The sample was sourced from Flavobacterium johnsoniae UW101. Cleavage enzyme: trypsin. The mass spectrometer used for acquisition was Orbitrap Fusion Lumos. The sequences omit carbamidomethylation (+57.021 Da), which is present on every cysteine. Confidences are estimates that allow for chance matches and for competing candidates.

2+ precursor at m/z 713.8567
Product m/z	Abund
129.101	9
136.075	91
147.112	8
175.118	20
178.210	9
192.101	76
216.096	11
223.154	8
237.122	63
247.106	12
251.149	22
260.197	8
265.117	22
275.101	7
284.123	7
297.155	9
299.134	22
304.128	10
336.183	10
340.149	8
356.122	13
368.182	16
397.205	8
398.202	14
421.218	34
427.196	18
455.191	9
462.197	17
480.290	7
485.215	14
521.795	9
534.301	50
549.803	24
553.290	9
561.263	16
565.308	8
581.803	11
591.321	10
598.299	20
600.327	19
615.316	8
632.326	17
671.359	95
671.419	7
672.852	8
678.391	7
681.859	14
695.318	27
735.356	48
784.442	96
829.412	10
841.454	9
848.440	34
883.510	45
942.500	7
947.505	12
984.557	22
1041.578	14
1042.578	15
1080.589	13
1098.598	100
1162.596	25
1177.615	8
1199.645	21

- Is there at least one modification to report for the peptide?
  Yes. Mods: oxidation on M11.

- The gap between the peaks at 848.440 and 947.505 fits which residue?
  Spacing 99.065 -> valine (V), residue mass 99.068.

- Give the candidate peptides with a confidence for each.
  YTGGTVLHLYM[+15.9949]R
Confidence: 99%

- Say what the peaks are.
  Imm-Y	136.075
y1	175.118
internal TGG	216.096
a2	237.122
b2-H2O	247.106
b2	265.117
b3-H2O	304.128
y3-CH4SO	421.218
b5-H2O	462.197
y3	485.215
y4-CH4SO	534.301
y10-CH4SO++	549.803
b10++	553.290
b6-H2O	561.263
y10++	581.803
y4	598.299
y11-CH4SO++	600.327
y11++	632.326
y5-CH4SO	671.359
precursor-CH4SO++	681.859
y5	735.356
y6-CH4SO	784.442
b8	829.412
y6	848.440
y7-CH4SO	883.510
b9	942.500
y7	947.505
y8-CH4SO	984.557
y9-CH4SO	1041.578
y9-CH4SO isotope	1042.578
y10-CH4SO	1098.598
y10	1162.596
y11-CH4SO	1199.645

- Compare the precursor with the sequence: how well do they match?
  Since the calculated m/z is 713.8610, the error works out to -6.0 ppm.

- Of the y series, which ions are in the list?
  y1, y3, y4, y5, y6, y7, y10 and y11.